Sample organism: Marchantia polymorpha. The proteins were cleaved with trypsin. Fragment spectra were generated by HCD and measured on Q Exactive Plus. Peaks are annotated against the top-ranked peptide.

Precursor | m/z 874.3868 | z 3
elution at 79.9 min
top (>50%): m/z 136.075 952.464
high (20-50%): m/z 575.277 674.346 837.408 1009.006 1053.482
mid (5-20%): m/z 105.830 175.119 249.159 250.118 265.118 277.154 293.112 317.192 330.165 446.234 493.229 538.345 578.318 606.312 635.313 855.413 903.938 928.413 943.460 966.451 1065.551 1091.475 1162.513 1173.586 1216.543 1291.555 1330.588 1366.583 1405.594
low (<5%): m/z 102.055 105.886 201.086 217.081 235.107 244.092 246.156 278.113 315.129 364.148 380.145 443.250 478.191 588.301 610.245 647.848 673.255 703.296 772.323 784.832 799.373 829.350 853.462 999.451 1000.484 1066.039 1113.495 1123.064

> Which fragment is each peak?
175.119 (y1 +R); 246.156 (y2 +A); 317.192 (y3 +A); 446.234 (y4 +E); 575.277 (y5 +E); 674.346 (y6 +V); 837.408 (y7 +Y); 966.451 (y8 +E); 1053.482 (y9 +S); 1216.543 (y10 +Y); 1330.588 (y11 +N); 293.112 (b2 +YE); 364.148 (b3 +A); 673.255 (b6 +GDH); 772.323 (b7 +V); 829.350 (b8 +G); 928.413 (b9 +V); 1091.475 (b10 +Y); 1162.513 (b11 +A); 1291.555 (b12 +E); 1405.594 (b13 +N); 703.296 (b13++); 784.832 (b14++ +Y); 265.118 (a2); 201.086 (int EA); 217.081 (int SE); 235.107 (int YA); 244.092 (int EN); 250.118 (int NY-CO); 278.113 (int NY); 315.129 (int AEN); 380.145 (int YSE); 478.191 (int YAEN); 102.055 (Imm-E); 136.075 (Imm-Y)

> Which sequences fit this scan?
- YEAGDHVGVYAENYSEYVEEAAR (99%)

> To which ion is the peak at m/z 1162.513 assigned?
The annotation at m/z 1162.513 is b11, which stands for the first 11 residues (YEAGDHVGVYA), charge 1+.

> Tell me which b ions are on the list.
b2, b3, b6, b7, b8, b9, b10, b11, b12, b13 and b14.

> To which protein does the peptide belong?
NADPH--cytochrome P450 reductase (AXG93_3786s1130, A0A176VZK1), residues 410 to 432; it is shared, with other genes numbering 1.